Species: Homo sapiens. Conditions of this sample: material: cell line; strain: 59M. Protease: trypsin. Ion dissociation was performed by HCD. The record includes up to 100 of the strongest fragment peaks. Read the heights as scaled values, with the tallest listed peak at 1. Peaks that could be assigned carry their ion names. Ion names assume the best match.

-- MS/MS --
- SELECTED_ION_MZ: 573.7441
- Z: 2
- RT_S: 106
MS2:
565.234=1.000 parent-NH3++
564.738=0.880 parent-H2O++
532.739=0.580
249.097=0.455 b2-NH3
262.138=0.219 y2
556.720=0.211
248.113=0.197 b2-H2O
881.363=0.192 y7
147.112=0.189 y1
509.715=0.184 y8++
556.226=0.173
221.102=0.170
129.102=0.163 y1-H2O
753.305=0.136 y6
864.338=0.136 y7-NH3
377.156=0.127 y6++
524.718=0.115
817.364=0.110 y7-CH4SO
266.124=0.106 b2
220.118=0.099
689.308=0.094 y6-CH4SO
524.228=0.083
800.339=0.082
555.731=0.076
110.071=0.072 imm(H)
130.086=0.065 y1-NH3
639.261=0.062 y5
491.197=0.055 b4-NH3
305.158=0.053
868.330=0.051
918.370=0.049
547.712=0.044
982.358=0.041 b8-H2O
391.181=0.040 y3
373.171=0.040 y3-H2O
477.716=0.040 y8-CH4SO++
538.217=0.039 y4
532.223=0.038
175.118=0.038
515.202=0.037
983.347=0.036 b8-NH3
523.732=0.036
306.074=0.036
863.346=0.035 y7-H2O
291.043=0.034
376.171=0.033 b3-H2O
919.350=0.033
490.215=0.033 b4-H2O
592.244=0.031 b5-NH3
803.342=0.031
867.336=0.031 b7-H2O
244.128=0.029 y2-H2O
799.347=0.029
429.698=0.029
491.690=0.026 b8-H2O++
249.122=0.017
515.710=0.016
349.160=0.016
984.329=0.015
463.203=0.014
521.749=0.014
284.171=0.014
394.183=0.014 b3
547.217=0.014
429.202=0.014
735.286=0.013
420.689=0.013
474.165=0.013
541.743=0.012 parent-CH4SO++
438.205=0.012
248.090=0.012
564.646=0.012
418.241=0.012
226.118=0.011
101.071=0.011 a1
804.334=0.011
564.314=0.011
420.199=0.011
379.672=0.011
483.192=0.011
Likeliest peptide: QHQNTM(+15.99)EDK
Confidence in the match: very high, 99%
Competing matches: none found
Mods: oxidation on M6
Elemental formula: C44H71N15O19S
Theoretical neutral mass: 1145.4771 Da
Precursor error: -3.0 ppm
Share of listed intensity explained: 67%
Protein match: DNA-dependent protein kinase catalytic subunit (PRKDC, P78527)
Precursor neutral mass: 1145.474 Da